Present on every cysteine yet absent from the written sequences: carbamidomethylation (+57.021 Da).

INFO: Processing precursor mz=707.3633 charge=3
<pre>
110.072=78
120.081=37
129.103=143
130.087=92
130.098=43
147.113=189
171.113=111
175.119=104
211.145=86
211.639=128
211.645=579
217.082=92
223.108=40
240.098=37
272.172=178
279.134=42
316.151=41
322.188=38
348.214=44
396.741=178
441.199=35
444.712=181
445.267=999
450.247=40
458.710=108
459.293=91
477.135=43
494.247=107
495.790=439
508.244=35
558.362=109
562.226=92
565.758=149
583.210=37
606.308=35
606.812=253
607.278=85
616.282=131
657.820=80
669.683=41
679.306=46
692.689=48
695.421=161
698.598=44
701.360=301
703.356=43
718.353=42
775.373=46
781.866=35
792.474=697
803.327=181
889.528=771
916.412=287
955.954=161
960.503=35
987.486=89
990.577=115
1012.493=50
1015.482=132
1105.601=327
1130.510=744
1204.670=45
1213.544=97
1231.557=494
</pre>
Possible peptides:
1. GGSSDDRQIVDTPPHVAAGLK (prob. 99%)
Modifications: none; Elemental formula: C89H146N28O32; Calculated monoisotopic mass: 2119.0658 Da; Error: +1.1 ppm; Intensity explained: 73%; Residues the ladder does not order: G1-Q8, A17-L20
Interpreted peaks:
<pre>
110.072=78 [imm(H)]
120.081=37 [none]
129.103=143 [y1-18]
130.087=92 [y1-17]
130.098=43 [none]
147.113=189 [y1]
171.113=111 [int VA]
175.119=104 [none]
211.145=86 [none]
211.639=128 [none]
211.645=579 [none]
217.082=92 [int DT]
223.108=40 [none]
240.098=37 [none]
272.172=178 [none]
279.134=42 [none]
316.151=41 [int VDT]
322.188=38 [none]
348.214=44 [y7^2]
396.741=178 [y8^2]
441.199=35 [none]
444.712=181 [none]
445.267=999 [y9^2]
450.247=40 [none]
458.710=108 [b9^2]
459.293=91 [y5]
477.135=43 [none]
494.247=107 [none]
495.790=439 [y10^2]
508.244=35 [b10^2]
558.362=109 [y6]
562.226=92 [none]
565.758=149 [b11^2]
583.210=37 [none]
606.308=35 [none]
606.812=253 [none]
607.278=85 [b12-18^2]
616.282=131 [b12^2]
657.820=80 [none]
669.683=41 [none]
679.306=46 [none]
692.689=48 [none]
695.421=161 [y7]
698.598=44 [none]
701.360=301 [precursor-18^3]
703.356=43 [none]
718.353=42 [none]
775.373=46 [none]
781.866=35 [b15^2]
792.474=697 [y8]
803.327=181 [b8]
889.528=771 [y9]
916.412=287 [b9]
955.954=161 [none]
960.503=35 [none]
987.486=89 [b20^2]
990.577=115 [y10]
1012.493=50 [none]
1015.482=132 [b10]
1105.601=327 [y11]
1130.510=744 [b11]
1204.670=45 [y12]
1213.544=97 [b12-18]
1231.557=494 [b12]
</pre>

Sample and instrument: The specimen is from Homo sapiens. Experimental condition: strain: U2OS; material: cells; extract: SUMO-modified peptides enriched; method: Q Exactive HF, fractionated; fraction: fraction 3. Digestion enzyme: trypsin. MS/MS fragmentation: HCD.